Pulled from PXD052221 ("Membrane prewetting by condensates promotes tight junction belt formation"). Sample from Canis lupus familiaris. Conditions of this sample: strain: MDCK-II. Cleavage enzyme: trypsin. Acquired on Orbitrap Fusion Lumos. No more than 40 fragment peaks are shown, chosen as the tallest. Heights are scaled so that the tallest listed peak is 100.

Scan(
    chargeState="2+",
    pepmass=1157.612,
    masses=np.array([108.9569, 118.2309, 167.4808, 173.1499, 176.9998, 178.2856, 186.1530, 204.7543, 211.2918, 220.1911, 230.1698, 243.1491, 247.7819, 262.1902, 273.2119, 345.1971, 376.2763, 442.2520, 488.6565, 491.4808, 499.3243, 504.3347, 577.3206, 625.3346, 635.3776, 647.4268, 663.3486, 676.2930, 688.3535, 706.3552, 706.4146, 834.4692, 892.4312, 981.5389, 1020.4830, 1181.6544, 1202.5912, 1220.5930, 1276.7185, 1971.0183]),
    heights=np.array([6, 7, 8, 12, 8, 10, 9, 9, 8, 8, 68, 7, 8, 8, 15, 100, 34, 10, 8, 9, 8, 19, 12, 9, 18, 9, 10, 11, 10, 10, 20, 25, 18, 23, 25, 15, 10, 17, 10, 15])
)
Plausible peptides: {"[+229.1629]-DPYTGEQISLFQAMQK[+229.1629]": "confident, 99%"}
Modifications: a TMT 6/10/11-plex tag on the N-terminus and a TMT 6/10/11-plex tag on K16
Formula: C98[13C]8H166N22[15N]2O31S
Calculated mass: 2313.2081 Da
Matched intensity: 71%
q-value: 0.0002
Residues whose order the peaks leave open: Y3-T4, G5-E6
Explained peaks:
y1 +K[+229.1629] 376.28
y2 +Q 504.33
y3 +M 635.38
y4 +A 706.41
y5 +Q 834.47
y6 +F 981.54
y8 +SL 1181.65
b1 +[+229.1629]-D 345.20
b2 +P 442.25
b4 +YT 706.36
b6 +GE 892.43
b7 +Q 1020.48
b9 +IS 1220.59
y9-H2O 1276.72
b4-H2O 688.35
b9-H2O 1202.59
a3 577.32
internal-PYTGEQ 676.29
intact tag 230.17